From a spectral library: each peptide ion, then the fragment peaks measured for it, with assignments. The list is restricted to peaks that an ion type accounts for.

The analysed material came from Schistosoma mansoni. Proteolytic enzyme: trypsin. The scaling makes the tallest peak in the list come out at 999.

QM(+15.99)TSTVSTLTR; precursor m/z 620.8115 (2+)
#1 peak 86.097 999 imm. L/I
#2 peak 175.119 290 y1+
#3 peak 559.320 34 y5-H2O+
#4 peak 577.334 51 y5+
#5 peak 676.391 26 y6+
#6 peak 777.446 41 y7+
#7 peak 864.473 38 y8+
#8 peak 965.513 56 y9+
Estimated probability: 0.99

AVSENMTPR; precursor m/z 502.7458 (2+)
#1 peak 70.065 382 imm. P
#2 peak 72.081 999 imm. V
#3 peak 74.061 291 imm. T
#4 peak 84.045 218 imm. E-H2O
#5 peak 87.056 94 imm. N
#6 peak 102.055 116 imm. E
#7 peak 143.118 505 a2+
#8 peak 171.112 149 b2+
#9 peak 175.119 330 y1+
#10 peak 230.149 162 a3+
#11 peak 255.145 84 y2-NH3+
#12 peak 272.171 98 y2+
#13 peak 618.302 128 y5+
#14 peak 834.376 232 y7+
Estimated probability: 0.95

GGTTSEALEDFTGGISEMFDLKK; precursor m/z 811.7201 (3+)
#1 peak 171.076 141 internal TS-H2O
#2 peak 173.128 582 internal IS-CO
#3 peak 185.128 167 internal AL
#4 peak 189.087 129 internal TS
#5 peak 198.087 190 b3-H2O+
#6 peak 199.072 92 internal SE-H2O
#7 peak 201.123 370 internal IS
#8 peak 215.139 124 internal LE-CO
#9 peak 216.098 171 b3+
#10 peak 217.081 350 internal SE
#11 peak 229.118 115 internal DL
#12 peak 235.105 121 internal DF-CO
#13 peak 243.134 189 internal LE
#14 peak 245.075 107 internal ED
#15 peak 263.102 115 internal DF
#16 peak 275.207 155 y2+
#17 peak 288.118 248 internal SEA
#18 peak 299.134 166 b4-H2O+
#19 peak 314.173 91 internal EAL
#20 peak 358.161 174 internal LED
#21 peak 388.292 199 y3+
#22 peak 394.141 191 internal MFD
#23 peak 503.319 189 y4+
#24 peak 586.248 94 b7-H2O+
#25 peak 650.390 229 y5+
#26 peak 699.326 92 b8-H2O+
#27 peak 781.430 254 y6+
#28 peak 910.470 225 y7+
#29 peak 997.501 999 y8+
#30 peak 1110.587 96 y9+
#31 peak 1167.606 256 y10+
#32 peak 1224.632 719 y11+
#33 peak 1325.674 579 y12+
#34 peak 1472.749 217 y13+
#35 peak 1587.771 214 y14+
Estimated probability: 0.99